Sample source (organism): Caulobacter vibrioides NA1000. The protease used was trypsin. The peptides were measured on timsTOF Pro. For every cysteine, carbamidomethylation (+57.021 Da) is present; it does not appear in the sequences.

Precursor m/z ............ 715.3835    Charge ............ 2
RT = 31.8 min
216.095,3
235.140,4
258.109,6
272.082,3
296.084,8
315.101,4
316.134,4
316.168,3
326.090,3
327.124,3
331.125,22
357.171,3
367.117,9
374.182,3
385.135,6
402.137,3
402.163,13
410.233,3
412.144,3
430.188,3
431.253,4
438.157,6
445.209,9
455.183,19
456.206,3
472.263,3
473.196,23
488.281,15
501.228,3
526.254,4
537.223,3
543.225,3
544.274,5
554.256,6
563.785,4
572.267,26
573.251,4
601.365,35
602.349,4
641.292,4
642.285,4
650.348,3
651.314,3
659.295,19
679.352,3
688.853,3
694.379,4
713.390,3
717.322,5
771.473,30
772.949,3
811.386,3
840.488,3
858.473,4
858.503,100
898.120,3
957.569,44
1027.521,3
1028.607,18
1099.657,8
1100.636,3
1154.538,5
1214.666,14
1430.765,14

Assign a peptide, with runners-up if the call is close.
SQDAAVSGILGGQVK
Conf.: 0.99

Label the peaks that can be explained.
b2 (216.095), internal DAA (258.109), b3 (331.125), b4-NH3 (385.135), b4 (402.163), y4 (431.253), b5-H2O (455.183), b5 (473.196), y5 (488.281), a6 (544.274), b6-H2O (554.256), b6 (572.267), y6 (601.365), b7-H2O (641.292), b7-NH3 (642.285), b7 (659.295), y8 (771.473), b9-H2O (811.386), y9-H2O (840.488), y9 (858.503), y10 (957.569), y11 (1028.607), y12 (1099.657), y13 (1214.666)

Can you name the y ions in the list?
y4, y5, y6, y8, y9, y10, y11, y12 and y13.